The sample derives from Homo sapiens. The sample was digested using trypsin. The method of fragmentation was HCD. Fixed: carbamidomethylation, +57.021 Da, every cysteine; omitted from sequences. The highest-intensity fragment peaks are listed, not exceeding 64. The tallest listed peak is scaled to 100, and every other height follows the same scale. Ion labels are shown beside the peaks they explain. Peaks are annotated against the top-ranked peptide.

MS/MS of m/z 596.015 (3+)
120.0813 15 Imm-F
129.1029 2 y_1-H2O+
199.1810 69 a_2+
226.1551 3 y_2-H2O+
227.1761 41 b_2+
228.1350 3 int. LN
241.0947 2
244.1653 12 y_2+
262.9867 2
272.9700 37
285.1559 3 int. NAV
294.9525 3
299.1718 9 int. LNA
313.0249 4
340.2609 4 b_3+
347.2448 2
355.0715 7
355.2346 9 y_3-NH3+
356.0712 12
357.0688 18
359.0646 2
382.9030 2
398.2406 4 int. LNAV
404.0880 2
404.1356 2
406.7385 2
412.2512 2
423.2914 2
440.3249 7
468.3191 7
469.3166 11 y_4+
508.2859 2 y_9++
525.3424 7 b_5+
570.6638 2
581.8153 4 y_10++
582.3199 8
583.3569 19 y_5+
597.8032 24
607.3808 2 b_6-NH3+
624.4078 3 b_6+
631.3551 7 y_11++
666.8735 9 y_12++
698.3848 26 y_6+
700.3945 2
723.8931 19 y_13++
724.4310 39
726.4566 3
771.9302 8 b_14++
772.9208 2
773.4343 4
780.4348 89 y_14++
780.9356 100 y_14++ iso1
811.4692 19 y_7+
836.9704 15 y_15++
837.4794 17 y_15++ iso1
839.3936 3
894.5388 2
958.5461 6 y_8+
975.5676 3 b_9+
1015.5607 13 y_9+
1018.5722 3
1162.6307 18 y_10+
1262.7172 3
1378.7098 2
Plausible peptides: {"IILNAVFGFIN[Deamidated]NPKPK": 0.98}
PTMs: deamidation on N11
Chemical formula: C86H136N20O21
Monoisotopic mass: 1785.0189 Da
Intensity explained: 73%
Precursor neutral mass: 1785.023 Da
Order not shown by the fragments: P13-K14, P15-K16